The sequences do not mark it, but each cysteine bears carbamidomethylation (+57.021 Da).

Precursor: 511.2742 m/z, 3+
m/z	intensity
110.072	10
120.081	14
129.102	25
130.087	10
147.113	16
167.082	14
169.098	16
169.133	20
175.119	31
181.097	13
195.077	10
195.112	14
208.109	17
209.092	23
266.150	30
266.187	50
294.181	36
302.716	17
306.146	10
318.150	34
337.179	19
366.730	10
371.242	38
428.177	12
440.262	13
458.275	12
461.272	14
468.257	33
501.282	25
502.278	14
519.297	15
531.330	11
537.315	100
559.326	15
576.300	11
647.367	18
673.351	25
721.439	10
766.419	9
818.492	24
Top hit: QPPPVPPALPS[+79.9663]PVR 99%
Mods: phosphorylation on S11
Elemental formula: C68H111N18O20P
Calculated monoisotopic mass: 1530.7960 Da
Share of listed intensity explained: 56%
Protein match: Vacuolar protein sorting-associated protein Vps5 (NCU04137, F5HEM8)
Organism: Neurospora crassa
Neutral mass: 1530.801 Da
Assignments:
110.072	10	unknown
120.081	14	unknown
129.102	25	unknown
130.087	10	unknown
147.113	16	unknown
167.082	14	unknown
169.098	16	int PA
169.133	20	unknown
175.119	31	y1
181.097	13	unknown
195.077	10	unknown
195.112	14	int PP
208.109	17	b2-H2O
209.092	23	b2-NH3
266.150	30	int PPA
266.187	50	unknown
294.181	36	int PPV
302.716	17	unknown
306.146	10	b3-NH3
318.150	34	y5^2+
337.179	19	unknown
366.730	10	unknown
371.242	38	y3
428.177	12	unknown
440.262	13	y4-H3PO4
458.275	12	y9-H3PO4^2+
461.272	14	unknown
468.257	33	unknown
501.282	25	b5-H2O
502.278	14	unknown
519.297	15	b5
531.330	11	unknown
537.315	100	y5-H3PO4
559.326	15	int PPVPPA
576.300	11	unknown
647.367	18	unknown
673.351	25	unknown
721.439	10	y7-H3PO4
766.419	9	b8-H2O
818.492	24	y8-H3PO4

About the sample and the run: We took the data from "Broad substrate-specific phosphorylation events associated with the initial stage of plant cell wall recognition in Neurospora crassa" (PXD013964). organism=Neurospora crassa. The digest was prepared with trypsin. The experiment used Q Exactive as its mass spectrometer.